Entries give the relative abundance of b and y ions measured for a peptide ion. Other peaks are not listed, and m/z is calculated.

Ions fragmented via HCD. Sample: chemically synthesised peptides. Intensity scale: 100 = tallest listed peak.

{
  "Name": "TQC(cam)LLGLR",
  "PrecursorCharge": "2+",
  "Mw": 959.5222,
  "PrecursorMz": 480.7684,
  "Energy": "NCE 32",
  "Mz": [859.482,731.423,571.393,458.309,390.144,345.224,288.203,230.114,175.119],
  "I": [2,100,25,26,7,22,5,24,17],
  "annotation": ["y_7","y_6","y_5","y_4","b_3","y_3","y_2","b_2","y_1"]
}

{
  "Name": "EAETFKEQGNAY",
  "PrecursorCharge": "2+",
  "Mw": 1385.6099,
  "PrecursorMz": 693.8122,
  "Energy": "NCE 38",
  "Mz": [1186.537,1134.506,1057.495,1020.463,963.442,956.447,835.383,809.379,706.341,681.284,603.275,578.246,552.241,431.177,424.183,367.161,330.130,253.118,201.087,182.081],
  "I": [1,1,1,2,1,2,4,6,2,1,1,2,2,7,1,6,12,34,48,100],
  "annotation": ["y_10","b_10","y_9","b_9","b_8","y_8","b_7","y_7","b_6","y_6","b_11++","b_5","y_5","b_4","y_4","y_3","b_3","y_2","b_2","y_1"]
}

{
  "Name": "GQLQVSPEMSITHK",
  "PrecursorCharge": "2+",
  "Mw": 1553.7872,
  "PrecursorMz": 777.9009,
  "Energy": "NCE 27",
  "Mz": [1369.714,1256.630,1128.572,1029.503,942.471,716.376,685.361,628.819,613.330,585.336,526.298,498.303,471.739,427.230,385.219,299.171,284.172,186.087,147.113],
  "I": [10,18,58,100,69,4,23,5,8,9,17,7,4,13,11,25,4,45,3],
  "annotation": ["y_12","y_11","y_10","y_9","y_8","y_6","y_12++","y_11++","b_6","y_5","b_5","y_4","y_8++","b_4","y_3","b_3","y_2","b_2","y_1"]
}

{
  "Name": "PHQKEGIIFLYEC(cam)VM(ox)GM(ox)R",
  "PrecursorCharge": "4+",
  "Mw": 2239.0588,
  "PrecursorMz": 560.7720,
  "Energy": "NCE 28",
  "Mz": [1163.657,1050.573,914.353,903.505,857.935,808.401,790.421,785.310,728.385,663.864,625.280,620.315,582.332,526.211,525.790,491.272,485.926,452.256,395.714,393.159,379.176,363.178,322.154,313.143,263.609,190.092,175.119],
  "I": [6,9,8,7,2,19,8,21,44,41,33,2,71,100,36,2,5,12,4,13,52,4,2,15,7,1,7],
  "annotation": ["b_10","b_9","y_7","b_8","b_14++","b_13++","b_7","y_6","b_12++","b_11++","y_5","b_5","b_10++","y_4","b_9++","b_4","b_12+++","b_8++","b_7++","y_6++","y_3","b_3","y_2","y_5++","y_4++","y_3++","y_1"]
}

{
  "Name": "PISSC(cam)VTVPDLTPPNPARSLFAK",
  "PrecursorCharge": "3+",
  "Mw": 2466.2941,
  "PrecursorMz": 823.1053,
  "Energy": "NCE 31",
  "Mz": [1824.001,1623.885,1526.833,1411.806,1298.722,1270.635,1197.674,1185.628,1169.587,1129.086,1100.621,1085.570,1056.503,1042.054,1003.568,962.039,912.504,889.525,861.981,844.423,812.446,763.920,745.355,706.406,649.864,644.307,599.341,565.334,550.814,545.239,502.288,478.302,445.266,385.208,365.218,298.176,218.150,211.144,147.113],
  "I": [1,11,1,1,3,1,33,1,1,14,14,3,5,2,3,4,9,7,4,13,33,1,6,4,5,9,100,1,11,6,2,1,1,5,6,16,8,23,7],
  "annotation": ["y_17","y_15","y_14","y_13","y_12","b_12","y_11","y_22++","b_11","y_21++","y_10","y_20++","b_10","y_19++","y_9","y_18++","y_17++","y_8","y_16++","b_8","y_15++","y_14++","b_7","y_13++","y_12++","b_6","y_11++","y_5","y_10++","b_5","y_9++","y_4","y_8++","b_4","y_3","b_3","y_2","b_2","y_1"]
}